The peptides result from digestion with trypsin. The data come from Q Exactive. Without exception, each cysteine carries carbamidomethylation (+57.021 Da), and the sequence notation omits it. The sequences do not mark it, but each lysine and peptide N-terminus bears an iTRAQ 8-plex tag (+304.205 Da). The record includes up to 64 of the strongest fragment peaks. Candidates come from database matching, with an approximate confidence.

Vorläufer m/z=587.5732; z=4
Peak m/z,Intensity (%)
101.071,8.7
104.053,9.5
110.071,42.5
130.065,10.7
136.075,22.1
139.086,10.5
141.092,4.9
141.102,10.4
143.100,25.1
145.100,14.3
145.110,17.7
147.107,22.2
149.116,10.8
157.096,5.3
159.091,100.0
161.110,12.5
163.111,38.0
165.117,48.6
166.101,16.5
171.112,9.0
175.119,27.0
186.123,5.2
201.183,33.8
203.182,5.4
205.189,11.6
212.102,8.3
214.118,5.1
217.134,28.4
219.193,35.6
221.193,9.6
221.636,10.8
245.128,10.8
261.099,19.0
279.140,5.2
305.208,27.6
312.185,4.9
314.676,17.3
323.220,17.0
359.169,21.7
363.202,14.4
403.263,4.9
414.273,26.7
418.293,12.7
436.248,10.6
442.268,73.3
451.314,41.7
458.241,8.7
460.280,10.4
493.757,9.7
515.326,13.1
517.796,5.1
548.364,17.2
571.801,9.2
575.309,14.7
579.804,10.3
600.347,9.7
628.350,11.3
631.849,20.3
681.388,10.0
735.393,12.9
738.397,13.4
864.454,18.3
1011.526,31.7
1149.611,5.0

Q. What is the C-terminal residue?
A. Lysine (K)

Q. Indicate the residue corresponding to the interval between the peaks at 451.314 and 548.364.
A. Spacing 97.050 -> proline (P), residue mass 97.053.

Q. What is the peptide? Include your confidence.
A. HWPFNVIN[Deamidated]DNTRPK
Match confidence: 98%
Runners-up: none found

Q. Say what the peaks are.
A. 159.091: immonium W, 442.268: b1, 110.071: immonium H, 451.314: y1, 305.208: cleaved tag, 414.273: a1, 359.169: int PFN, 631.849: y8 2+, 314.676: b2 2+, 548.364: y2, 575.309: y7 2+, 363.202: b3 2+, 738.397: y10 2+, 628.350: b2, 221.636: b1 2+, 460.280: y5 2+, 681.388: y9 2+, 600.347: a2, 493.757: b5 2+, 517.796: y6 2+, 1149.611: y7, 403.263: y4 2+